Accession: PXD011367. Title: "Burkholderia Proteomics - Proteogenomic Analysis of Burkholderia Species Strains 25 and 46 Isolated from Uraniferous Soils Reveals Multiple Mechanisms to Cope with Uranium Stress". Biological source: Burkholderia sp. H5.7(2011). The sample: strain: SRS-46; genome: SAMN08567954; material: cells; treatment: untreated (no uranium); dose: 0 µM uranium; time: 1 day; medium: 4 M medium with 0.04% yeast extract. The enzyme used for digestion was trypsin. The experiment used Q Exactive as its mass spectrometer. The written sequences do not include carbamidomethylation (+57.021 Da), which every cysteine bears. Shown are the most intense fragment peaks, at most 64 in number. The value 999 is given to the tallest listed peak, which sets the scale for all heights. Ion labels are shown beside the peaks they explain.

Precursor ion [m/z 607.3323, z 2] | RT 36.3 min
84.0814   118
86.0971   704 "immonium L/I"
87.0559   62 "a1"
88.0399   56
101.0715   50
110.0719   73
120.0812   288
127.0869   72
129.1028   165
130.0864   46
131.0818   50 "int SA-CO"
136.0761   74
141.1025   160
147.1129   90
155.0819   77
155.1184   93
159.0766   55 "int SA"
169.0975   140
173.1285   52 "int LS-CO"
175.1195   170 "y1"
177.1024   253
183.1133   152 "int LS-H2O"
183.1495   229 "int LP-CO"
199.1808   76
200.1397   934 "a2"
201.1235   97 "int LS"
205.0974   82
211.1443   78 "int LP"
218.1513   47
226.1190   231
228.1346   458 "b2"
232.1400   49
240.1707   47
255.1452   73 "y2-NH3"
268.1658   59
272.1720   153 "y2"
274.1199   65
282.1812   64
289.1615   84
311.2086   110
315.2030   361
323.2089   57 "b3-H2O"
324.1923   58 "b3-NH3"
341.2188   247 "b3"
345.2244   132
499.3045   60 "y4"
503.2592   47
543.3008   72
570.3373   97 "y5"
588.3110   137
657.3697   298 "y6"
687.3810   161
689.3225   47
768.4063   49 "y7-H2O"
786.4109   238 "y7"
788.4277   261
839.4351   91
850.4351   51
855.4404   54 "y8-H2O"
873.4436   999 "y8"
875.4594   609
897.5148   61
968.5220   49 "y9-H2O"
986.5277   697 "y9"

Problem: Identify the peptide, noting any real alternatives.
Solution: NLLSESANLPR 0.99

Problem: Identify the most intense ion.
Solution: m/z 873.4436, ion y8, the last 8 residues (SESANLPR), charge 1+.

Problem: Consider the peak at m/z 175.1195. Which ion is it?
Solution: Ion y1 is the peak at m/z 175.1195: the last residue (R), charge 1+.

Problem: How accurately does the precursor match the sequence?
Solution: Computed m/z 607.3304, giving +3.1 ppm error.

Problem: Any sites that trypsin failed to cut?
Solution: No missed sites.